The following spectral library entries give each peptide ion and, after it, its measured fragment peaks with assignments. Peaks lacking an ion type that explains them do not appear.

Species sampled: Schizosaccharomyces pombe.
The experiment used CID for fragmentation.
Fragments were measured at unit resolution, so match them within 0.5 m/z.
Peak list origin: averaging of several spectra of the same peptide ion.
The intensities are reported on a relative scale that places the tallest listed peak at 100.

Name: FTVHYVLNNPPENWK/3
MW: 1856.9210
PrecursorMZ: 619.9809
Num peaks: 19
385.7 97 y6++
442.8 14 y7++
499.8 11 y8++
536.2 77 b9-H2O++ or b9-NH3++
544.9 40 b9++
556.3 12 y9++
576.4 13 y4
593.4 30 b10++
673.3 51 y5
674.3 11 y5 M+1
770.3 100 y6
771.4 28 y6 M+1
860.5 13 b7
861.4 7 b7 M+1
884.4 13 y7
1071.5 20 b9-NH3
1072.5 10 b9-NH3 M+1
1088.5 20 b9
1089.5 11 b9 M+1
How sure: high, 99%

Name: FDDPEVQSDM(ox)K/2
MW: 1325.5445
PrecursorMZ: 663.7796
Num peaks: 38
235.1 6 a2
263.1 14 b2
294.2 25 y2
378.2 31 b3
409.2 8 y3
457.2 4 b4-H2O
475.3 48 y8++ or b4
496.2 52 y4
497.2 7 y4 M+1
532.8 44 y9++
586.2 5 b5-H2O
590.3 5 y10++
604.3 14 b5
605.3 6 b5 M+1
606.3 14 y5-H2O
607.3 17 y5-NH3
608.3 5 y5-NH3 M+1
624.3 60 y5
625.3 13 y5 M+1
685.3 7 b6-H2O
703.3 38 b6
704.3 9 b6 M+1
723.3 33 y6
724.4 9 y6 M+1
813.3 5 b7-H2O
831.3 33 b7
832.4 11 b7 M+1
852.4 13 y7
853.5 4 y7 M+1
918.4 7 b8
931.4 5 y8-H2O
949.4 100 y8
950.4 34 y8 M+1
1033.3 19 b9
1034.4 9 b9 M+1
1064.4 38 y9
1065.4 15 y9 M+1
1180.5 6 b10
How sure: high, 99%

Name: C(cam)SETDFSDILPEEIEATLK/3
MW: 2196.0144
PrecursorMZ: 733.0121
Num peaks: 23
432.3 6 y4
515.5 85 y9++
528.2 21 b9++
561.4 5 y5
571.8 15 y10++
584.8 45 b10++
674.3 6 y6
697.7 9 b12++
803.5 5 y7
827.2 4 b7
932.6 4 y8
942.3 21 b8
943.2 7 b8 M+1
969.5 8 b17++
975.5 4 y17++
1029.5 100 y9
1030.6 32 y9 M+1
1055.3 47 b9
1056.4 15 b9 M+1
1142.6 8 y10
1150.4 6 b10-H2O
1168.4 40 b10
1169.4 14 b10 M+1
How sure: high, 99%

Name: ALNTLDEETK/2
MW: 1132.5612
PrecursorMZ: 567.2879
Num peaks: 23
185.2 4 b2
248.2 4 y2
382.2 4 b4-H2O
400.2 6 b4
466.2 23 y8-H2O++
475.3 8 y8++
495.1 11 b5-H2O
506.2 7 y4
513.2 10 b5
531.6 9 y9++
558.3 100 parent-H2O++
621.2 35 y5
622.3 5 y5 M+1
628.4 3 b6
734.3 18 y6
735.4 3 y6 M+1
835.3 15 y7
868.4 3 b8-H2O
869.3 4 b8-NH3
931.4 9 y8-H2O
932.5 7 y8-H2O M+1
949.4 34 y8
950.4 8 y8 M+1
How sure: high, 99%